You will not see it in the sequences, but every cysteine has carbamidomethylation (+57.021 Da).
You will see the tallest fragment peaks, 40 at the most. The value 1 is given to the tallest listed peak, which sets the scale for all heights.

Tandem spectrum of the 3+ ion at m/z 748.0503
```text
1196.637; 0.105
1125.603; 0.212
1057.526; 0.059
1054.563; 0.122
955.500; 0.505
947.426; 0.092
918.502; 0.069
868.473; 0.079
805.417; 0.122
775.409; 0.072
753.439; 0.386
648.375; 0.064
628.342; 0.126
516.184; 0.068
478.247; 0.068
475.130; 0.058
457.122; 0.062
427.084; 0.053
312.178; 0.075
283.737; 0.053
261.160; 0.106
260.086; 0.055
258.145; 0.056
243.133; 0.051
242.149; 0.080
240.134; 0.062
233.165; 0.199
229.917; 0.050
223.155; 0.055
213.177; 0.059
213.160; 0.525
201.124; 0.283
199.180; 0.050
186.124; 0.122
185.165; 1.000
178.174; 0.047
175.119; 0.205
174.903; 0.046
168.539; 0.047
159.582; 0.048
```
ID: VIFLEDDDVAAVSN[Deamidated]GALSIHR
Conf.: 0.99
Alternatives: nothing close
Theoretical neutral mass: 2241.1277 Da; Error: +0.6 ppm; Matched intensity: 77%; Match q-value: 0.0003; Order not shown by the fragments: V1-I2, F3-D8, G15-I19
What each peak is: 175.119: y1, 312.178: y2, 753.439: y7, 868.473: y8, 955.500: y9, 478.247: y9²⁺, 1054.563: y10, 1125.603: y11, 1196.637: y12, 213.160: b2, 947.426: b8, 185.165: a2, 201.124: int LS, 233.165: int IF-CO, 240.134: int AVS-H2O, 242.149: int VAA, 243.133: int LE, 258.145: int AVS, 260.086: int SN[Deamidated]G, 261.160: int IF, 475.130: int EDDD

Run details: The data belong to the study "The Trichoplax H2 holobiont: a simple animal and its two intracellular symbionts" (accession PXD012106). The sample is from Trichoplax sp. H2. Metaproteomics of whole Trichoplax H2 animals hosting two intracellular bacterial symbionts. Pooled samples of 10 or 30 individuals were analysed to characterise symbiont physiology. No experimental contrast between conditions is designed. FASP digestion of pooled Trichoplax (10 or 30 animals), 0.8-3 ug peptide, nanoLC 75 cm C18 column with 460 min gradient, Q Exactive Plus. Conditions of this sample: material: whole animals. Proteins were proteolysed with trypsin. Fragmentation = HCD.